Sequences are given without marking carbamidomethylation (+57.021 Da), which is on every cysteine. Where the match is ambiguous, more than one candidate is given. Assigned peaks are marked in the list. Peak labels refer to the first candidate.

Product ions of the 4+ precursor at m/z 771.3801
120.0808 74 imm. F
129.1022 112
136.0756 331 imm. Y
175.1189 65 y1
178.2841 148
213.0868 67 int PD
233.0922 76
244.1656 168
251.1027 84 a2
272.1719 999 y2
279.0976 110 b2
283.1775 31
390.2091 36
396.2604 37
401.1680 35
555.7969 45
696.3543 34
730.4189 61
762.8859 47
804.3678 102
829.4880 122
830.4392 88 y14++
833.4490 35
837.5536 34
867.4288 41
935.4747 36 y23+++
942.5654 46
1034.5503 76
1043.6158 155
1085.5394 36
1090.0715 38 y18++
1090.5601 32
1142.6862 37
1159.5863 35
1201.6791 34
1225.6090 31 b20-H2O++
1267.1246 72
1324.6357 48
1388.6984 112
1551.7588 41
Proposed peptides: {"YDTDFYVLDKYPLAVRPFYTMPDPR": "tentative"}
Observed mass: 3081.491 Da

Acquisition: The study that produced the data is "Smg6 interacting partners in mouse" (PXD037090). Sample from Mus musculus. Conditions of this sample: material: chromatoid body from testis; genotype: Smg6 germ-cell conditional knockout (Ngn3-Cre); extract: DDX4 immunoprecipitation (chromatoid body isolation). Proteins were digested with trypsin. Instrument: LTQ Orbitrap Elite; fragmentation: HCD.